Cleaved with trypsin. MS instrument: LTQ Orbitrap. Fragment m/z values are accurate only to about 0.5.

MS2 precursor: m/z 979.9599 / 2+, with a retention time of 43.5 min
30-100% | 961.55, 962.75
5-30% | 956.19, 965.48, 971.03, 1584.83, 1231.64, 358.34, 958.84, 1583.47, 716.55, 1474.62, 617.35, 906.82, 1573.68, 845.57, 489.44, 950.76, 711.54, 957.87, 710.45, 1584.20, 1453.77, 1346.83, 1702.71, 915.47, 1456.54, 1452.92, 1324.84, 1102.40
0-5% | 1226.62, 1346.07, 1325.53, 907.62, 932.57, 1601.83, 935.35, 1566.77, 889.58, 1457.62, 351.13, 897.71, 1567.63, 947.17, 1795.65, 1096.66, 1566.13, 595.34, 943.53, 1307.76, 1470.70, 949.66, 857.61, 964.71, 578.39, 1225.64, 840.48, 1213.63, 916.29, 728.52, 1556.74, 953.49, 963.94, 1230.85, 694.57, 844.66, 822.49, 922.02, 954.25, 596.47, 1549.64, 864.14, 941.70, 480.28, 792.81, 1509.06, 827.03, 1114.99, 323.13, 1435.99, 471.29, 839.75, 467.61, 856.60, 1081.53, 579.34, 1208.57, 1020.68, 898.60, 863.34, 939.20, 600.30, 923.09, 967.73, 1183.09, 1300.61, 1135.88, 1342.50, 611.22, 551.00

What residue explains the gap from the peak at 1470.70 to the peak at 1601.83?
Observed difference: 131.13. Matching residue: methionine (M). Residue mass: 131.04.

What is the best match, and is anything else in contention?
QKEVQDEQEEVQMPNK
Assignment confidence: 0.99
Runners-up: none close

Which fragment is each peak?
y3 or a3 at 358.34, y4 at 489.44, b5-H2O at 595.34, y5 at 617.35, b6-H2O at 710.45, b6-NH3 at 711.54, y6 at 716.55, b7-NH3 at 840.48, y7 at 845.57, b7 at 857.61, precursor-H2O 2+ at 971.03, b9-H2O at 1096.66, y10-H2O at 1213.63, b10-H2O at 1225.64, b10-NH3 at 1226.62, y10 at 1231.64, b11-H2O at 1324.84, y11 at 1346.83, b12-H2O at 1452.92, b12-NH3 at 1453.77, b12 at 1470.70, y12 at 1474.62, y13 at 1573.68, b13-NH3 at 1584.83, b13 at 1601.83, y14 at 1702.71

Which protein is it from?
Uncharacterized protein YCR016W (YCR016W, P25617), residues 245 to 260.

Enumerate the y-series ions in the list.
y4, y5, y6, y7, y10, y11, y12, y13 and y14.